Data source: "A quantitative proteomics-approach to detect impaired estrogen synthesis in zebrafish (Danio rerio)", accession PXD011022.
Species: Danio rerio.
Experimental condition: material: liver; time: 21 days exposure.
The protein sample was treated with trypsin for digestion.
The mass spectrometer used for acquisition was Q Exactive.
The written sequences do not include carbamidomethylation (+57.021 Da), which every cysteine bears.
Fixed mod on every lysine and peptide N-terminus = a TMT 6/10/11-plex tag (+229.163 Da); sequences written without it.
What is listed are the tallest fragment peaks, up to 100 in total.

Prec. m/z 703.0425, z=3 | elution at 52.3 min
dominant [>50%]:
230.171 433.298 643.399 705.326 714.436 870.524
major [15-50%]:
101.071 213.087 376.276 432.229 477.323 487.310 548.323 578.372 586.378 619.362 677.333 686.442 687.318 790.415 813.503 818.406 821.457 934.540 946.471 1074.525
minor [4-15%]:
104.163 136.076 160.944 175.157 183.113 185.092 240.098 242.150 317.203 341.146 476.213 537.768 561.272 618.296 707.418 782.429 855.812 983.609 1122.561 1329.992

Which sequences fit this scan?
SDEGSLQQVINETTK
Assignment confidence: 0.99

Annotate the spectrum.
| m/z | ion |
|---|---|
| 376.276 | y(1) |
| 477.323 | y(2) |
| 578.372 | y(3) |
| 707.418 | y(4) |
| 821.457 | y(5) |
| 934.540 | y(6) |
| 317.203 | b(1) |
| 432.229 | b(2) |
| 561.272 | b(3) |
| 618.296 | b(4) |
| 705.326 | b(5) |
| 818.406 | b(6) |
| 946.471 | b(7) |
| 1074.525 | b(8) |
| 687.318 | b(5)-H2O |
| 677.333 | a(5) |
| 790.415 | a(6) |
| 101.071 | immonium Q |
| 230.171 | intact tag |
Likely co-fragmented peptide: SLGVGAVGLPDQYADGK (3+), giving y(2) 433.298, b(3) 487.310, y(3) 548.323, b(4) 586.378, y(4) 619.362, b(5) 643.399, b(6) 714.436, y(5) 782.429, b(7) 813.503, b(8) 870.524, b(9) 983.609, y(8) 1122.561